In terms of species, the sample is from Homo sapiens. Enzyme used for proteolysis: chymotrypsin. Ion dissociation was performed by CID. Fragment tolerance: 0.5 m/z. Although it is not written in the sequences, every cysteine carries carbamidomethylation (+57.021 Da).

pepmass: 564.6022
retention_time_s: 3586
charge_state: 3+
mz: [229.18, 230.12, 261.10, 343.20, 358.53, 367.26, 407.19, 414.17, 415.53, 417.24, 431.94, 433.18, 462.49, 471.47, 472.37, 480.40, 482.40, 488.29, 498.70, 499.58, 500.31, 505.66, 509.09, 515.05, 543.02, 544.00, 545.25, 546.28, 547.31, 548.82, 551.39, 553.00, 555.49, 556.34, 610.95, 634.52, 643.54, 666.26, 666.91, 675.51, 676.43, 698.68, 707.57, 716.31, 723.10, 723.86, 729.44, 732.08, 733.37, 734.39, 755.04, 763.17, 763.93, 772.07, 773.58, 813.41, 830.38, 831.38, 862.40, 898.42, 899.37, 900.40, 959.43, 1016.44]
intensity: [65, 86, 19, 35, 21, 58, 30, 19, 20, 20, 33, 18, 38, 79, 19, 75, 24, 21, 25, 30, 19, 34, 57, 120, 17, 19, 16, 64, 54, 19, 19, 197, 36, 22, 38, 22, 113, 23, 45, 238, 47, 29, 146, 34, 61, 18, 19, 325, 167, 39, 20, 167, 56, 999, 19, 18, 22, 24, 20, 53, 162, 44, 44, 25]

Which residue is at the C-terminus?
M, that is, methionine.

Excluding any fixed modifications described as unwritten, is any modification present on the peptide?
No modifications to list.

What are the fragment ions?
230.12 -> b2, 343.20 -> b3, 407.19 -> y3, 431.94 -> y7^2, 480.40 -> b8^2, 515.05 -> b13^3, 546.28 -> y4-17, 610.95 -> y10^2, 643.54 -> b11^2, 675.51 -> y11^2, 707.57 -> b12^2, 716.31 -> y6-17, 732.08 -> y12^2, 733.37 -> y6, 734.39 -> y6 M+1, 763.17 -> b13-18^2, 772.07 -> b13^2, 830.38 -> b7, 862.40 -> y7, 959.43 -> b8, 1016.44 -> b9

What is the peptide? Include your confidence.
* DNLEKETEGLRQEM 99%